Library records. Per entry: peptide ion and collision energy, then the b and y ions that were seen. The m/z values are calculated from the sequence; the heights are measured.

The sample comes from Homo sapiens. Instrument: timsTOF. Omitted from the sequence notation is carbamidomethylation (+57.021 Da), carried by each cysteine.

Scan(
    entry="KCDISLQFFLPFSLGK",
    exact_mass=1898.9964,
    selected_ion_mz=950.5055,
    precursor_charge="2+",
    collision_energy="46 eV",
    x=np.array([317.218, 404.160, 404.250, 551.319, 604.276, 648.372, 717.360, 845.419, 908.524, 992.487, 1055.592, 1252.639]),
    h=np.array([58, 60, 25, 34, 71, 100, 57, 62, 45, 39, 47, 53]),
    label=["y3", "b3", "y4", "y5", "b5", "y6", "b6", "b7", "y8", "b8", "y9", "b10"]
)

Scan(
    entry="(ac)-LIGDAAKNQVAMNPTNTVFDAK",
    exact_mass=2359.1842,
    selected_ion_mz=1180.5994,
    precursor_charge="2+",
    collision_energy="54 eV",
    x=np.array([480.245, 579.314, 680.361, 794.404, 992.505, 1237.588, 1308.625]),
    h=np.array([52, 85, 48, 100, 42, 40, 45]),
    label=["y4", "y5", "y6", "y7", "y9", "y11", "y12"]
)

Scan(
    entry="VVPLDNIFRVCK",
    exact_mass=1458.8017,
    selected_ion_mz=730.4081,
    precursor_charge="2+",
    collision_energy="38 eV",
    x=np.array([296.197, 409.281, 936.508, 1051.535, 1164.619, 1261.672]),
    h=np.array([62, 28, 100, 53, 26, 32]),
    label=["b3", "b4", "y7", "y8", "y9", "y10"]
)

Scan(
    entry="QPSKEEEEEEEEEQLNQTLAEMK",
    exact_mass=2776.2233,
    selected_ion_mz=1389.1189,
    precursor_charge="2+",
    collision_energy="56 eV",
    x=np.array([313.151, 441.246, 478.233, 692.365, 699.331, 820.423, 934.466, 1047.550, 1175.609]),
    h=np.array([89, 58, 79, 73, 26, 100, 69, 32, 64]),
    label=["b3", "b4", "y4", "y6", "b6", "y7", "y8", "y9", "y10"]
)

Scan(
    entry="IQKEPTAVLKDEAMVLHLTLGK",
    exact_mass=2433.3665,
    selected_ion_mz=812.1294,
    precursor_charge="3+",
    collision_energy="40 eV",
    x=np.array([242.150, 370.245, 418.266, 434.250, 499.287, 531.350, 554.840, 612.353, 668.409, 697.388, 712.393, 727.905, 777.913, 781.493, 833.982, 867.493, 880.561, 920.024, 968.550, 980.578, 1011.602, 1033.072, 1082.639, 1097.119, 1116.127, 1211.682]),
    h=np.array([70, 100, 68, 94, 91, 29, 57, 58, 45, 45, 68, 35, 19, 37, 90, 66, 36, 29, 49, 20, 35, 49, 60, 53, 52, 24]),
    label=["b2", "b3", "y4", "b8++", "b4", "y5", "b10++", "b11++", "y6", "b6", "b13++", "y13++", "b14++", "y7", "y15++", "b8", "y8", "y17++", "y18++", "b9", "y9", "y19++", "y10", "y20++", "b20++", "y11"]
)

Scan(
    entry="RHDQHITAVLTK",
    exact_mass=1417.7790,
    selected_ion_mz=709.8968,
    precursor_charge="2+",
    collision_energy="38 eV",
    x=np.array([248.160, 409.194, 460.313, 632.398, 674.312, 787.396, 1010.599, 1272.681]),
    h=np.array([46, 74, 71, 63, 55, 46, 53, 100]),
    label=["y2", "b3", "y4", "y6", "b5", "b6", "y9", "b11"]
)

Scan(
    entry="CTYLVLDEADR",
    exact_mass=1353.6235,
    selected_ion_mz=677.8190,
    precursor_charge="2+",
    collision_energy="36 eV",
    x=np.array([262.086, 361.183, 425.149, 490.226, 538.233, 605.253, 637.301, 718.337, 817.405, 930.489, 1093.552]),
    h=np.array([26, 5, 76, 18, 29, 70, 12, 100, 75, 42, 35]),
    label=["b2", "y3", "b3", "y4", "b4", "y5", "b5", "y6", "y7", "y8", "y9"]
)

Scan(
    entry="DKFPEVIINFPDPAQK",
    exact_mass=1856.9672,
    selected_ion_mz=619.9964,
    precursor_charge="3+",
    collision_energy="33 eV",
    x=np.array([275.171, 391.198, 443.261, 471.768, 488.250, 558.288, 617.293, 655.341, 716.361, 756.890, 802.409, 829.445, 916.452, 942.529, 1029.536, 1056.572, 1142.620]),
    h=np.array([55, 48, 100, 46, 40, 35, 93, 37, 59, 49, 26, 47, 46, 58, 41, 56, 7]),
    label=["y2", "b3", "y4", "b8++", "b4", "y5", "b5", "y6", "b6", "b13++", "y7", "b7", "y8", "b8", "y9", "b9", "y10"]
)

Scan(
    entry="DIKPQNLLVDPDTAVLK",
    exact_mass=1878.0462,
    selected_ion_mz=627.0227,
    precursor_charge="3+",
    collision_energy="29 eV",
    x=np.array([359.265, 372.219, 405.229, 429.732, 454.266, 461.771, 511.306, 531.350, 582.325, 646.377, 696.367, 743.430, 761.927, 809.452, 810.436, 825.975, 858.457, 922.536, 957.525, 1021.604, 1070.609, 1136.631]),
    h=np.array([34, 60, 44, 35, 40, 61, 13, 36, 32, 68, 48, 26, 40, 31, 24, 31, 100, 10, 43, 50, 32, 16]),
    label=["y3", "y7++", "b7++", "y8++", "b4", "b8++", "b9++", "y5", "b5", "y6", "b6", "y7", "y14++", "b7", "b15++", "y15++", "y8", "b8", "y9", "b9", "y10", "b10"]
)

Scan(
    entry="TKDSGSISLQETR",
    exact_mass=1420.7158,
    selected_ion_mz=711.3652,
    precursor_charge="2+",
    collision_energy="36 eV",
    x=np.array([345.177, 405.209, 432.209, 576.262, 646.352, 689.346, 733.384, 776.378, 846.468, 933.500, 990.521, 1077.553, 1192.580]),
    h=np.array([19, 39, 42, 46, 77, 17, 70, 56, 62, 83, 47, 100, 81]),
    label=["b3", "y3", "b4", "b6", "y5", "b7", "y6", "b8", "y7", "y8", "y9", "y10", "y11"]
)

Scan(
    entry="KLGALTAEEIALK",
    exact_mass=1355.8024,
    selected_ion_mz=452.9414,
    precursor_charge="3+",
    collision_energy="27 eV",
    x=np.array([299.208, 370.245, 387.224, 444.318, 483.329, 494.290, 573.361, 584.377, 655.414, 773.440, 913.499]),
    h=np.array([35, 47, 96, 40, 42, 100, 99, 38, 43, 28, 14]),
    label=["b3", "b4", "y7++", "y4", "b5", "y9++", "y5", "b6", "b7", "y7", "b9"]
)